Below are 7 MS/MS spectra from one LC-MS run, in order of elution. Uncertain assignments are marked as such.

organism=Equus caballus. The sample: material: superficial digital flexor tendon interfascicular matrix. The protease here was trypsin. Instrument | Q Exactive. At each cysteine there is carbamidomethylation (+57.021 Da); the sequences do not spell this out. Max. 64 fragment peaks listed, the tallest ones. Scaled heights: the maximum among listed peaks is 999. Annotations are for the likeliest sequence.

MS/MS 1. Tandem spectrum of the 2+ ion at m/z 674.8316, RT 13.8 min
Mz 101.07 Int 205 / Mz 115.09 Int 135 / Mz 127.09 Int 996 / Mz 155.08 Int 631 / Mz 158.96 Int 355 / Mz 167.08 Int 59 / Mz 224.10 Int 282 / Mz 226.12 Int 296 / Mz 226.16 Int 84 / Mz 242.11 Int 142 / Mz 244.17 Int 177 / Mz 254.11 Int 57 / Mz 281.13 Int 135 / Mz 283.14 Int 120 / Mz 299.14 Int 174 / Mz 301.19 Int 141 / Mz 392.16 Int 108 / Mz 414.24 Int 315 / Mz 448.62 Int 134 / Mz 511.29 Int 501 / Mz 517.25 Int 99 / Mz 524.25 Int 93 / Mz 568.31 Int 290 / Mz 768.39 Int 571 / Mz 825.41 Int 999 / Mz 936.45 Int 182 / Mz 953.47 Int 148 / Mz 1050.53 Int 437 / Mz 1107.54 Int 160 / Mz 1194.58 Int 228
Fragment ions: 101.07 (immonium Q), 127.09 (a_2), 155.08 (b_2), 224.10 (b_3-H2O), 226.12 (int PQ), 226.16 (y_2-H2O), 242.11 (b_3), 244.17 (y_2), 281.13 (b_4-H2O), 283.14 (int GPQ), 299.14 (b_4), 301.19 (y_3), 414.24 (y_4), 511.29 (y_5), 517.25 (y_11-NH3^2+), 524.25 (b_6), 568.31 (y_6), 768.39 (y_8), 825.41 (y_9), 936.45 (y_10-NH3), 953.47 (y_10), 1050.53 (y_11), 1107.54 (y_12), 1194.58 (y_13)
Best match: GPSGPQGP(+15.99)SGPP(+15.99)GPK
Certainty: fair
Close rivals: none in contention

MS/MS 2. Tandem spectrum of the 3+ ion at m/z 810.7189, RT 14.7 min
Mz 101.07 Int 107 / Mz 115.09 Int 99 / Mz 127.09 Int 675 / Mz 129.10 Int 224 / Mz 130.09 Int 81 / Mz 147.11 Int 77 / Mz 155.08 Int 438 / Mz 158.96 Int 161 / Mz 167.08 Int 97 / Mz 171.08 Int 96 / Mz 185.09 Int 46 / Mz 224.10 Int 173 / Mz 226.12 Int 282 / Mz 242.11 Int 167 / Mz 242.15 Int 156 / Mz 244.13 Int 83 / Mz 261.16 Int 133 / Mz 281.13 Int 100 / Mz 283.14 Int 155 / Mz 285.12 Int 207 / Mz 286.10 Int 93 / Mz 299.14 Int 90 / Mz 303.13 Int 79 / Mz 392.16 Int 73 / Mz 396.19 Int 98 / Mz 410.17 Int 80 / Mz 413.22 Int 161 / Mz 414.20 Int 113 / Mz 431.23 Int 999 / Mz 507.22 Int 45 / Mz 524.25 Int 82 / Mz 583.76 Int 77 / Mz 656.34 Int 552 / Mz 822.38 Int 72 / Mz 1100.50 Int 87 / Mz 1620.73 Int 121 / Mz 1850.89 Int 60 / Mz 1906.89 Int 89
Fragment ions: 101.07 (immonium Q), 127.09 (a_2), 129.10 (y_1-H2O), 130.09 (y_1-NH3), 147.11 (y_1), 155.08 (b_2), 167.08 (int PS-H2O), 171.08 (int GP(+15.99)), 185.09 (int PS), 224.10 (b_3-H2O), 226.12 (int PQ), 242.11 (b_3), 244.13 (y_2-NH3), 261.16 (y_2), 281.13 (b_4-H2O), 283.14 (int GPQ), 285.12 (int P(+15.99)GN), 299.14 (b_4), 396.19 (b_5), 413.22 (y_4-H2O), 414.20 (y_4-NH3), 431.23 (y_4), 507.22 (b_6-NH3), 524.25 (b_6), 656.34 (y_7), 822.38 (b_10), 1100.50 (y_12), 1906.89 (y_21)
Best match: GPSGPQGPSGP(+15.99)P(+15.99)GPKGNSGEPGAP(+15.99)GNK
Certainty: speculative
Close rivals: GPSGPQGPSGPP(+15.99)GP(+15.99)KGNSGEPGAP(+15.99)GNK [speculative]

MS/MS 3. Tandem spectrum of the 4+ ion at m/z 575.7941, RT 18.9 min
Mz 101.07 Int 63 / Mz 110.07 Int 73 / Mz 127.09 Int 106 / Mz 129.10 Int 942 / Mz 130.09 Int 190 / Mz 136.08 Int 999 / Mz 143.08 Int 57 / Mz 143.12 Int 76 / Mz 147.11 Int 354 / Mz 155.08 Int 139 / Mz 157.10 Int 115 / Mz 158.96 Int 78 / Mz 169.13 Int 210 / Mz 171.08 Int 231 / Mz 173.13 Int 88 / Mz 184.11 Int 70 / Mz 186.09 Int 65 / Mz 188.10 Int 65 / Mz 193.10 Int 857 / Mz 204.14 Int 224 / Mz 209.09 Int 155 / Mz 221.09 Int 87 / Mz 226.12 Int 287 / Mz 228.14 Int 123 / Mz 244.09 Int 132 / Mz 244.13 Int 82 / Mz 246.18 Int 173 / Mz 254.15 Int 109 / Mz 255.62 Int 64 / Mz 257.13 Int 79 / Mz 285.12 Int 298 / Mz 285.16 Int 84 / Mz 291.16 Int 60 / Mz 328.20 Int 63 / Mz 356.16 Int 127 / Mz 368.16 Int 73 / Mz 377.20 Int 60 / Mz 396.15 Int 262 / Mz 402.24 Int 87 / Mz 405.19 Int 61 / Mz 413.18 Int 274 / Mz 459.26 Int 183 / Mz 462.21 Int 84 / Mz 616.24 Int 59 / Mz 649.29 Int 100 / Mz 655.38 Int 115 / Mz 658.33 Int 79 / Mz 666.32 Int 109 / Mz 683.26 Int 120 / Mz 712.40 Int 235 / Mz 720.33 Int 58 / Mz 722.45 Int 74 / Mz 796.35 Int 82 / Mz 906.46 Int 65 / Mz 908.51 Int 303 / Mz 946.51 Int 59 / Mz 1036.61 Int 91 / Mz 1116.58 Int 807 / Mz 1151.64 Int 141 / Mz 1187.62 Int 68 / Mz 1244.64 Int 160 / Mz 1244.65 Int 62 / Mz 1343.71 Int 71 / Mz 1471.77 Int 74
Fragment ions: 110.07 (immonium H), 127.09 (int GP-CO), 129.10 (y_1-H2O), 130.09 (y_1-NH3), 136.08 (immonium Y), 143.08 (int P(+15.99)G-CO), 147.11 (y_1), 155.08 (int GP), 157.10 (int VG), 171.08 (int P(+15.99)G), 186.09 (int NA), 193.10 (a_2), 204.14 (y_2), 221.09 (b_2), 226.12 (int AGP), 228.14 (int VGA), 254.15 (int GPV), 285.12 (int P(+15.99)GN), 285.16 (int GAVG), 356.16 (int P(+15.99)GNA), 402.24 (y_4), 405.19 (int P(+15.99)GPH), 413.18 (int P(+15.99)GNAG), 459.26 (y_5), 462.21 (int P(+15.99)GPHG), 616.24 (b_7-NH3), 655.38 (y_7), 712.40 (y_8), 946.51 (y_10), 1116.58 (y_12), 1187.62 (y_13), 1244.64 (y_14), 1343.71 (y_15), 1471.77 (y_17)
Best match: GYP(+15.99)GNAGPVGAVGAP(+15.99)GPHGPVGPTGK
Certainty: fair
Close rivals: none in contention

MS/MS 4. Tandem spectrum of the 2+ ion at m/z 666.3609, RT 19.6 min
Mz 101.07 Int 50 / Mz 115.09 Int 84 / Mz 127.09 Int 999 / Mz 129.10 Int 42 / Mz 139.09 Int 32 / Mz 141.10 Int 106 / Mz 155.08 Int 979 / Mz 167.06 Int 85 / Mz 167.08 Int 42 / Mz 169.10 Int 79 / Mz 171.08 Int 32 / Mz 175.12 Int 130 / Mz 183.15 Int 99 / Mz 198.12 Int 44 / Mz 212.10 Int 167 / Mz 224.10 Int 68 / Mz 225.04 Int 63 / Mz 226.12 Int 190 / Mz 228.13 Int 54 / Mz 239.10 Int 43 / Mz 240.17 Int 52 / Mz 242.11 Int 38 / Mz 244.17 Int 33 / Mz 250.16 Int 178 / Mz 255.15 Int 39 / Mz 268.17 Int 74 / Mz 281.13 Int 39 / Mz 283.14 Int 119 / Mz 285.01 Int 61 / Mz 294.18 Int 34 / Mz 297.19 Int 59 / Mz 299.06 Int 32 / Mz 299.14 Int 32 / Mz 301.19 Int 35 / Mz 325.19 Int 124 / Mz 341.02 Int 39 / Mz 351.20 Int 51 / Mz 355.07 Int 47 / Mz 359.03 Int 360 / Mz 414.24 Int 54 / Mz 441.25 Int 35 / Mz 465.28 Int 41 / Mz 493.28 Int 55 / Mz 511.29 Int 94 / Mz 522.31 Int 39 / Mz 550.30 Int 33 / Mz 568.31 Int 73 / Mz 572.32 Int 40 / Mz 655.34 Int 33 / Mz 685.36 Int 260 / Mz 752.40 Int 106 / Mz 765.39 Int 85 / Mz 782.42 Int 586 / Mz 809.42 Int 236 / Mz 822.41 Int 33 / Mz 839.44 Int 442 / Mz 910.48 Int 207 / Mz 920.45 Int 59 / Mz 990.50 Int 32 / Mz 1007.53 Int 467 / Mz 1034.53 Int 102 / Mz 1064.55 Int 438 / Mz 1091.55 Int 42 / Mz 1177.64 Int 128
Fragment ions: 127.09 (a_2), 141.10 (int PA-CO), 155.08 (b_2), 169.10 (int PA), 171.08 (int P(+15.99)G), 175.12 (y_1), 226.12 (int GPA), 240.17 (a_3), 250.16 (b_3-H2O), 268.17 (b_3), 283.14 (int GPAG), 297.19 (a_4), 325.19 (b_4), 441.25 (y_4-NH3), 465.28 (a_6), 493.28 (b_6), 522.31 (a_7), 550.30 (b_7), 572.32 (y_6), 685.36 (y_7), 765.39 (y_8-NH3), 782.42 (y_8), 822.41 (y_9-NH3), 839.44 (y_9), 910.48 (y_10), 990.50 (y_11-NH3), 1007.53 (y_11), 1064.55 (y_12), 1177.64 (y_13)
Best match: GPLGPAGPP(+15.99)GGP(+15.99)GLR
Certainty: fair
Close rivals: none in contention

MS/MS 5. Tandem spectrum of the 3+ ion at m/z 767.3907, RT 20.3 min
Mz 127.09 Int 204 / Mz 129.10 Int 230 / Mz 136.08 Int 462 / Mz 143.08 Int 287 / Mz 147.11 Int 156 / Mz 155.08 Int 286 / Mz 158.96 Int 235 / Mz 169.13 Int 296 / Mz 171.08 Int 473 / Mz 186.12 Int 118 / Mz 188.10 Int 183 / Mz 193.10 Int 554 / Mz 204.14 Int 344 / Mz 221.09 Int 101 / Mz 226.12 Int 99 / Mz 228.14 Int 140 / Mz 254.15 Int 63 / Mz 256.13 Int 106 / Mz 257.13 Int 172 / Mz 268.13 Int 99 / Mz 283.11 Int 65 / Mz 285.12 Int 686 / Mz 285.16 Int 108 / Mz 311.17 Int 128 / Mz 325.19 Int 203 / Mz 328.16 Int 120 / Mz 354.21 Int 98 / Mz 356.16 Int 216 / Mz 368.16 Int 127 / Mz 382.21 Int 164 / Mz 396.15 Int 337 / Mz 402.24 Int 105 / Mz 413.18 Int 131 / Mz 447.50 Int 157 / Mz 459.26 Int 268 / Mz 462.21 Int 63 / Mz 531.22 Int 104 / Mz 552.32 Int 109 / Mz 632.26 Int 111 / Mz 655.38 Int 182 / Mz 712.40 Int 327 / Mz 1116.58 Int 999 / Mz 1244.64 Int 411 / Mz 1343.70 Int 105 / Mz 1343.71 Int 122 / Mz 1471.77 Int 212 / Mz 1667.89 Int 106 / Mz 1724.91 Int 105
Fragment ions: 127.09 (int GP-CO), 129.10 (y_1-H2O), 136.08 (immonium Y), 143.08 (int P(+15.99)G-CO), 147.11 (y_1), 155.08 (int GP), 171.08 (int P(+15.99)G), 186.12 (y_2-H2O), 193.10 (a_2), 204.14 (y_2), 221.09 (b_2), 226.12 (int AGP), 228.14 (int VGA), 254.15 (int GPV), 256.13 (int GPT), 268.13 (int P(+15.99)GP), 285.12 (int P(+15.99)GN), 285.16 (int GAVG), 311.17 (int GPVG), 325.19 (int AGPV), 356.16 (int P(+15.99)GNA), 402.24 (y_4), 413.18 (int P(+15.99)GNAG), 459.26 (y_5), 462.21 (int P(+15.99)GPHG), 655.38 (y_7), 712.40 (y_8), 1116.58 (y_12), 1244.64 (y_14), 1343.71 (y_15), 1471.77 (y_17), 1667.89 (y_19), 1724.91 (y_20)
Best match: GYP(+15.99)GNAGPVGAVGAP(+15.99)GPHGPVGPTGK
Certainty: fair
Close rivals: none in contention

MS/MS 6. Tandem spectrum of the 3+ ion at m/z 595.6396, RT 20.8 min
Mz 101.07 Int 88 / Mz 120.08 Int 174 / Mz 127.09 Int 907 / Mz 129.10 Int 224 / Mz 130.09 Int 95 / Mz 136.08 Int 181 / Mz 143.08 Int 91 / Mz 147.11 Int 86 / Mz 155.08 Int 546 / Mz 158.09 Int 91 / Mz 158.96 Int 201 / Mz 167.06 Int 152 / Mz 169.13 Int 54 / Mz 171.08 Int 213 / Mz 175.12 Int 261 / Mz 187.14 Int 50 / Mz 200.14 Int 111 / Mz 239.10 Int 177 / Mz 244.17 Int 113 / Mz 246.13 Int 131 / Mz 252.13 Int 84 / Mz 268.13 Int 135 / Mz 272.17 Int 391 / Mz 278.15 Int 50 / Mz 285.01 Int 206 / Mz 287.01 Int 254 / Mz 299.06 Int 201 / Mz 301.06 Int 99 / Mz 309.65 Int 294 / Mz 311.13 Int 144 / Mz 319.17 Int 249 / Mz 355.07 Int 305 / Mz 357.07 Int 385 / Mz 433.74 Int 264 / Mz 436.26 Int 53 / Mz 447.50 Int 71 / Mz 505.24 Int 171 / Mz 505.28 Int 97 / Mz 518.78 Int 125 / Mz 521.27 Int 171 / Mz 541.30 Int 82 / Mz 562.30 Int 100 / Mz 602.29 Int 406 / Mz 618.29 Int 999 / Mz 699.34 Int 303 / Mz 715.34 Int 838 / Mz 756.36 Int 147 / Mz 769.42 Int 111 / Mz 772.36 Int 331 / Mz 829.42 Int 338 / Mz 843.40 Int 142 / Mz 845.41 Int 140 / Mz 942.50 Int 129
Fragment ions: 127.09 (a_2), 143.08 (int P(+15.99)G-CO), 155.08 (b_2), 158.09 (y_1-NH3), 171.08 (int P(+15.99)G), 175.12 (y_1), 252.13 (b_3), 268.13 (int GPP(+15.99)), 309.65 (y_6^2+), 319.17 (y_3), 505.24 (y_5), 505.28 (b_6), 521.27 (int PVGPP(+15.99)G), 562.30 (b_7), 618.29 (y_6), 715.34 (y_7), 772.36 (y_8), 829.42 (b_10), 843.40 (y_9), 942.50 (b_11)
Best match: GPPGPVGPP(+15.99)GLAGPP(+15.99)GESGR
Certainty: fair
Close rivals: none in contention

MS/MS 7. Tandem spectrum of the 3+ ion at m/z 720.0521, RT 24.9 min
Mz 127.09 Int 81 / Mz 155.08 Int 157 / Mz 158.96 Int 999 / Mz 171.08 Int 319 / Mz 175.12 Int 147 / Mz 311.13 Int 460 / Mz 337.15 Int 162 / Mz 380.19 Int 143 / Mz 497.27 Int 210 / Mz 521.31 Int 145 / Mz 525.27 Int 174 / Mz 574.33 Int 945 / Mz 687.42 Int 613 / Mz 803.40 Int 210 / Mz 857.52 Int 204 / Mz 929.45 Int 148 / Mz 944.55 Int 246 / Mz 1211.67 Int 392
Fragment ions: 127.09 (int GP-CO), 155.08 (int GP), 171.08 (int P(+15.99)G), 175.12 (y_1), 380.19 (int PQGP), 521.31 (y_11^2+), 525.27 (int P(+15.99)GPSGL), 574.33 (y_6), 687.42 (y_7), 857.52 (y_9), 929.45 (b_11-H2O), 944.55 (y_10), 1211.67 (y_13)
Best match: GSP(+15.99)GPQGPPGVP(+15.99)GPSGLIGITGAR
Certainty: speculative
Close rivals: GSPGPQGPP(+15.99)GVP(+15.99)GPSGLIGITGAR [speculative]